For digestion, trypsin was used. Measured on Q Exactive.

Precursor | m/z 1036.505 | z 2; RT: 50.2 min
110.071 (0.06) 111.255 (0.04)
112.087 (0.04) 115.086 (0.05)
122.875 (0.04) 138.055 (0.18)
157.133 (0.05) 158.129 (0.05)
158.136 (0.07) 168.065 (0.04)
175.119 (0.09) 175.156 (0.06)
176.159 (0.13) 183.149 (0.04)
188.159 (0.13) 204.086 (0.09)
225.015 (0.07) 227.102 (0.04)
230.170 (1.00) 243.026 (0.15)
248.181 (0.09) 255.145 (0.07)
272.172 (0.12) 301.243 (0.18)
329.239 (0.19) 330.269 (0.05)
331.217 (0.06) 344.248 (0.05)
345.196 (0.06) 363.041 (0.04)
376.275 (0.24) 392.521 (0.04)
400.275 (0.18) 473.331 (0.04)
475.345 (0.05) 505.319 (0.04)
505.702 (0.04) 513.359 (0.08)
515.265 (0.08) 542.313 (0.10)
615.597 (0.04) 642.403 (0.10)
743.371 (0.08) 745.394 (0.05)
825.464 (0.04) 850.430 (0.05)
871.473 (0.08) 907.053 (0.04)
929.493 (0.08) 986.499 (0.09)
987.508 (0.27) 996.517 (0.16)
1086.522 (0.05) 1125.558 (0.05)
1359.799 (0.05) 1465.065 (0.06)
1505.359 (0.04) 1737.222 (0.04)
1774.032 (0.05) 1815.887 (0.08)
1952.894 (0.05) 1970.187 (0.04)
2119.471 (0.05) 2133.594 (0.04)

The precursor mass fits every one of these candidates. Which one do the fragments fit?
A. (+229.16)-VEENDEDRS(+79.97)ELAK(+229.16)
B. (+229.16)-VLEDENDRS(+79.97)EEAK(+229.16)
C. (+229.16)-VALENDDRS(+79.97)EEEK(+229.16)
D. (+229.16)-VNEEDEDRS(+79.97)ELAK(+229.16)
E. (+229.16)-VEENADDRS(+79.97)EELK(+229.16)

Answer C: (+229.16)-VALENDDRS(+79.97)EEEK(+229.16). Looking at matched b and y ions, we get 2 for A, 3 for B, 8 for C, 2 for D and 2 for E.

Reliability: 0.99
Peaks accounted for: 112.087 = R-NH3 immonium, 230.170 = whole tag, 301.243 = a1, 329.239 = b1, 376.275 = y1, 400.275 = b2, 505.319 = y2, 513.359 = b3, 642.403 = b4, 745.394 = y4-H2O, 871.473 = b6, 986.499 = b7, 987.508 = prec-H3PO4++